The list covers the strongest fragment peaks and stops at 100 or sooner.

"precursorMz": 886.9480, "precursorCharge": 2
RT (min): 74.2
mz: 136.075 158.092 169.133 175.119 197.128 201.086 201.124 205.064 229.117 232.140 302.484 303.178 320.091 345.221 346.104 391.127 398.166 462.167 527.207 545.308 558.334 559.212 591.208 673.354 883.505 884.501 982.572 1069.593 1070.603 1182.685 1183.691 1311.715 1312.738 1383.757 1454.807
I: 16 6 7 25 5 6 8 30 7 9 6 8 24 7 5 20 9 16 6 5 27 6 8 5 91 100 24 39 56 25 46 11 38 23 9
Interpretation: M[Oxidation]GDAAELSVPLDVQVGR
ID confidence: very high
Runners-up: n/a
Backbone bonds with an ion: 12 of 16
Explained peaks: 158.092 = y1-NH3, 169.133 = internal-VP-CO, 175.119 = y1, 197.128 = internal-VP, 201.086 = internal-AE, 201.124 = internal-LS, 205.064 = b2, 229.117 = internal-LD, 232.140 = y2, 320.091 = b3, 391.127 = b4, 398.166 = b5-CH4SO, 462.167 = b5, 527.207 = b6-CH4SO, 558.334 = y5, 591.208 = b6, 673.354 = y6, 883.505 = y8, 884.501 = y8 iso1, 982.572 = y9, 1069.593 = y10, 1182.685 = y11, 1311.715 = y12

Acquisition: Taxon: Microbacterium sp. The enzyme used for digestion was trypsin. The instrument was Q Exactive HF.